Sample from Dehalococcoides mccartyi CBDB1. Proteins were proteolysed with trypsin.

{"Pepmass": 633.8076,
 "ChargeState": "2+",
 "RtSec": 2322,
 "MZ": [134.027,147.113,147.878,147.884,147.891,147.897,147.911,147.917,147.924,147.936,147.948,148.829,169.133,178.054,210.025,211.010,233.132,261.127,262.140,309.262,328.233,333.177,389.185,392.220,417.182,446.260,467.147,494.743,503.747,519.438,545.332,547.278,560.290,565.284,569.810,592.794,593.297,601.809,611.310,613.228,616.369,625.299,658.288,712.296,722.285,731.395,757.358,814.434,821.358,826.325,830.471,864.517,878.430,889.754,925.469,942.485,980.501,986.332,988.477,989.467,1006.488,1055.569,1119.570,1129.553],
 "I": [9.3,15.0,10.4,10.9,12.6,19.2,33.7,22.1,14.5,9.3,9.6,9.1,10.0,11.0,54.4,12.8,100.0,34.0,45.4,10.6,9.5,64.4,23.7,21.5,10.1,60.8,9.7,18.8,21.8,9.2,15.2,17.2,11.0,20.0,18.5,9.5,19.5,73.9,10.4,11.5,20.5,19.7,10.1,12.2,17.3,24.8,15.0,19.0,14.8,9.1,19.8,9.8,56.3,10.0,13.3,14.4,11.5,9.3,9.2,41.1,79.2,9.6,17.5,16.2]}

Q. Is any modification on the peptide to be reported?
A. Yes, the peptide has oxidation on M1 and oxidation on M4.

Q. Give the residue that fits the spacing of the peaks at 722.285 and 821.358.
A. Peak-to-peak difference 99.073; matches valine (V), residue mass 99.068.

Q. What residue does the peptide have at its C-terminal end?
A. Residue: lysine (K).

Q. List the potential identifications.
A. M(ox)LQM(ox)DAVLADK
Assignment confidence: 99%
Also possible: none close

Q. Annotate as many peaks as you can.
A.
a2	233.132
y9	1006.488
p-CH4SO²⁺	601.809
y3	333.177
y4	446.260
y8	878.430
y2	262.140
y9-NH3	989.467
b2	261.127
y7	731.395
b3	389.185
y9²⁺	503.747
y6	616.369
p-NH3²⁺	625.299
y8-CH4SO	814.434
y9-H2O²⁺	494.743
y10	1119.570
b6	722.285
y5	545.332
b7-CH4SO	757.358
y1	147.113
b7	821.358
y9-CH4SO	942.485
y10²⁺	560.290
b6-CH4SO	658.288
y10-CH4SO	1055.569
y9-H2O	988.477

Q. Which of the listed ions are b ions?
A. b2, b3, b6 and b7.

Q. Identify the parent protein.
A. Nucleoside diphosphate kinase (ndk, Q3ZZF6), residues 37 to 47.

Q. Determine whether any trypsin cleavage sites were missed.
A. Count: 0.

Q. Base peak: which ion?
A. You are looking at a2 at m/z 233.132, which corresponds to the first 2 residues (ML), charge 1+, minus CO.